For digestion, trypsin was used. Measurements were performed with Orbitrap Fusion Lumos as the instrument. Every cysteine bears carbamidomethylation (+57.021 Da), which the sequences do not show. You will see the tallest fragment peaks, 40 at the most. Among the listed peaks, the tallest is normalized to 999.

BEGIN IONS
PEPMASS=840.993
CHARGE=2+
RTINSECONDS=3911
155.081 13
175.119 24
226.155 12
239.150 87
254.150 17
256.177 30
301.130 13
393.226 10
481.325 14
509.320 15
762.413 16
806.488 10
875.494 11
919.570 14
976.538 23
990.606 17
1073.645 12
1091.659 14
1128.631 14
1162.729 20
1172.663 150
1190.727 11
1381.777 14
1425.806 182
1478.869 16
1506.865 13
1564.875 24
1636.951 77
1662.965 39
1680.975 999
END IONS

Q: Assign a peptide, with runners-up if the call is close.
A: VRPGVPVTLATVTSQR [secure, 99%]

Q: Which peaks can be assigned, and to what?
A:
- p, 1680.975
- y14, 1425.806
- y11, 1172.663
- b2-NH3, 239.150
- b2, 256.177
- y15-NH3, 1564.875
- y1, 175.119
- y9, 976.538
- a12, 1162.729
- b10, 990.606
- int PGV, 254.150
- a15, 1478.869
- y7, 762.413
- b5, 509.320
- a5, 481.325
- b9, 919.570
- b11, 1091.659
- b15, 1506.865
- b11-H2O, 1073.645
- y8, 875.494
- b12, 1190.727
- b8, 806.488
- b4-NH3, 393.226

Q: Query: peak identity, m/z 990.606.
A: m/z 990.606 is identified as b10, representing the first 10 residues (VRPGVPVTLA), charge 1+.

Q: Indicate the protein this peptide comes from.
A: Uncharacterized protein (g.39200, A0A1B6FI17, Cuerna arida), residues 140 to 155.

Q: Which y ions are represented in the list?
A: y1, y7, y8, y9, y11 and y14.